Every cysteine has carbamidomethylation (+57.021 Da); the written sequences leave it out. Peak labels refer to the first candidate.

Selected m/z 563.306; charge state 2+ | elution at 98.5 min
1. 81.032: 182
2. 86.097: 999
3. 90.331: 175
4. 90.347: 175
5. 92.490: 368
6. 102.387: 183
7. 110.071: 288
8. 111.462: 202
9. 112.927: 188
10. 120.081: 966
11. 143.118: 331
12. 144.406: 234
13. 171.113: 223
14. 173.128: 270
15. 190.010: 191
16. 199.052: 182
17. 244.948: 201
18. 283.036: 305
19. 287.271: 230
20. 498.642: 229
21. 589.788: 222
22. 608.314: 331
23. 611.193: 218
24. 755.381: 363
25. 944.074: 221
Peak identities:
- y5, 608.31
- y6, 755.38
- b2, 171.11
- a2, 143.12
- imm. L/I, 86.10
- imm. F, 120.08
Leading candidate: AVSLFTQFGR
Probability: 90%
Also possible: none
Modifications: none
Calculated monoisotopic mass: 1124.5978 Da
Explained intensity: 43%
From protein: Transferrin receptor protein 1 (LOC115573414, A0A671UQF5)
Location: 516-525
Organism: Sparus aurata
Measured neutral mass: 1124.597 Da
Residues whose order the peaks leave open: A1-V2, S3-L4, T6-R10

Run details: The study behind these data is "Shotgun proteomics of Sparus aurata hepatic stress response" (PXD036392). Sampled organism(s): Sparus aurata. Conditions of this sample: material: liver; trial: overcrowding; time: 54 days. Proteolysis: trypsin. Instrument used: Q Exactive.